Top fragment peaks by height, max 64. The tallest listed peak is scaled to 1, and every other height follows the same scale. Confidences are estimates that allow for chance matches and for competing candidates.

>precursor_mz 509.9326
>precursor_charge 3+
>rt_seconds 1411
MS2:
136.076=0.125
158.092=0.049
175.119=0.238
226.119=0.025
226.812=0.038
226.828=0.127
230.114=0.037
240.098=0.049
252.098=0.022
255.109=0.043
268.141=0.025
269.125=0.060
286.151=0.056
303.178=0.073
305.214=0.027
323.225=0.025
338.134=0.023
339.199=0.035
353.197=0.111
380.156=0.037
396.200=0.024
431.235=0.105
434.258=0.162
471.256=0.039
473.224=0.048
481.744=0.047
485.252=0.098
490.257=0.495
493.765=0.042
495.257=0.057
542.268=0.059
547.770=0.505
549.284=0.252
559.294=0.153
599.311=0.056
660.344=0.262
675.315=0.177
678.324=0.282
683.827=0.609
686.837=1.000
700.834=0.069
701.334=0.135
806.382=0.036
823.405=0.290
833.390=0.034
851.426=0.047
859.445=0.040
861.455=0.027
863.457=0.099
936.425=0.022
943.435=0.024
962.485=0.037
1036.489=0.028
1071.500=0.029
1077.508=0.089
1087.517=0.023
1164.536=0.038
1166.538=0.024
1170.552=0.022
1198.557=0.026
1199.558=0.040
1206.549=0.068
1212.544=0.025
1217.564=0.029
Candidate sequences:
#1 (tmtpro)-EDRYTQQQR 0.99
Monoisotopic mass: 1526.7762 Da
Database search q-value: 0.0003
Measured neutral mass: 1526.776 Da
Identified fragments: {"175.12": "y1", "303.18": "y2", "431.24": "y3", "559.29": "y4", "660.34": "y5", "823.41": "y6", "490.26": "y7(2+)", "547.77": "y8(2+)", "434.26": "b1", "549.28": "b2", "353.20": "b3(2+)", "485.25": "b5(2+)", "158.09": "y1-NH3", "286.15": "y2-NH3", "542.27": "y4-NH3", "806.38": "y6-NH3", "962.49": "y7-NH3", "481.74": "y7-NH3(2+)", "1077.51": "y8-NH3", "851.43": "b4-NH3", "230.11": "TQ internal", "136.08": "imm Y", "305.21": "cleaved tag"}

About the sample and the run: The proteins were cleaved with trypsin. The instrument was Orbitrap Fusion Lumos.